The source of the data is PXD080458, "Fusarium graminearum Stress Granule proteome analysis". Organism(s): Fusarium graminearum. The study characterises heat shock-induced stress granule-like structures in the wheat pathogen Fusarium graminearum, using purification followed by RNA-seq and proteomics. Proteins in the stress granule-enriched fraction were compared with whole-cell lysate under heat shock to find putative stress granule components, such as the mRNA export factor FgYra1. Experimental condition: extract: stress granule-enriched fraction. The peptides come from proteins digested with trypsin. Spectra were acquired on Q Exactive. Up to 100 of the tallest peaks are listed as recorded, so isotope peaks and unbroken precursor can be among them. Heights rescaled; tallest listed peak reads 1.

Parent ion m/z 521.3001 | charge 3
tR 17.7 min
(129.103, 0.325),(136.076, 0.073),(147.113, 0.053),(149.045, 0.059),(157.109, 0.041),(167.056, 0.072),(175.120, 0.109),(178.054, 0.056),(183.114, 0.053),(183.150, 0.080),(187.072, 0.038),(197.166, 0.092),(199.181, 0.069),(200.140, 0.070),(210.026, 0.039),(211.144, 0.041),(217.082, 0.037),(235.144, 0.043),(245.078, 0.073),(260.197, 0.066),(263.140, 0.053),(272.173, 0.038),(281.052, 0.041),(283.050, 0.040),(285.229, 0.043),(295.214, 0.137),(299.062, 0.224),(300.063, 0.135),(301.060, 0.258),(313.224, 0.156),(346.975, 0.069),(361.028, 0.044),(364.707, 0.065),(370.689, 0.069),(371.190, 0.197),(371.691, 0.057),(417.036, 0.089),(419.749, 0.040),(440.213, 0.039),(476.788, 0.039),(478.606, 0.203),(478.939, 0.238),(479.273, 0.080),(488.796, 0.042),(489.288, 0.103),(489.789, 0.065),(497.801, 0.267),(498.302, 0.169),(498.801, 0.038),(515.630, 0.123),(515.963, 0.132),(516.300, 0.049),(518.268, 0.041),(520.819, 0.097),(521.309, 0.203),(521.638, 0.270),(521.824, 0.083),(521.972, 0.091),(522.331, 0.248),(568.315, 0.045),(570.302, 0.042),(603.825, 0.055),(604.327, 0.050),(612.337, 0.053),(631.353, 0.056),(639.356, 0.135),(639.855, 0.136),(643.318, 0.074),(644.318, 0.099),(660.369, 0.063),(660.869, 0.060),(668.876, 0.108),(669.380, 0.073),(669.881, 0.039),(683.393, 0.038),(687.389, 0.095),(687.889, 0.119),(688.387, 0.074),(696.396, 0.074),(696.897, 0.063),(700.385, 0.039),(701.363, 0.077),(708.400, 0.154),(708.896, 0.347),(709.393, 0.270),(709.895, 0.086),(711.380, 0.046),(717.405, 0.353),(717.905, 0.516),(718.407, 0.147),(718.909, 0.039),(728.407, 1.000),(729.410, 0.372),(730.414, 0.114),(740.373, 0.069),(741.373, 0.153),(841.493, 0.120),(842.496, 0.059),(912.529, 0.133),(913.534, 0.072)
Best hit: KPINDERLPARPR (prob. 99%)
Modifications: none; Chemical formula: C67H116N24O19; Calculated monoisotopic mass: 1560.8849 Da; Mass error: -4.1 ppm; Matched intensity: 36%; Bond coverage: 6 of 12; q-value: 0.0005; Species: Gibberella zeae; Precursor neutral mass: 1560.878 Da; Residues whose order the peaks leave open: N4-D5, E6-R11
Labelled peaks:
- y(12)++ 13C, 717.91
- y(12)++, 717.41
- y(12)-NH3++, 708.90
- y(12)-NH3++ 13C, 709.39
- y(8)++, 497.80
- y(12)+++ 13C, 478.94
- y(12)+++, 478.61
- y(8)++ 13C, 498.30
- y(12)-H2O++, 708.40
- y(12)++ 13C2, 718.41
- p-NH3+++ 13C, 515.96
- p-NH3+++, 515.63
- y(1), 175.12
- y(11)++, 668.88
- y(8)-NH3++, 489.29
- y(12)-NH3++ 13C2, 709.90
- y(12)+++ 13C2, 479.27
- y(11)++ 13C, 669.38
- y(8)-NH3++ 13C, 489.79
- y(11)-NH3++, 660.37
- y(11)-NH3++ 13C, 660.87
- y(10)-NH3++, 603.83
- y(10)++, 612.34
- y(10)-NH3++ 13C, 604.33
- p-NH3+++ 13C2, 516.30
- b(5), 568.32
- y(8)-H2O++, 488.80
- y(1)-H2O, 157.11
- y(11)++ 13C2, 669.88
- int(PIND), 440.21
- y(12)++ 13C3, 718.91
- y(8)++ 13C2, 498.80
- y(2), 272.17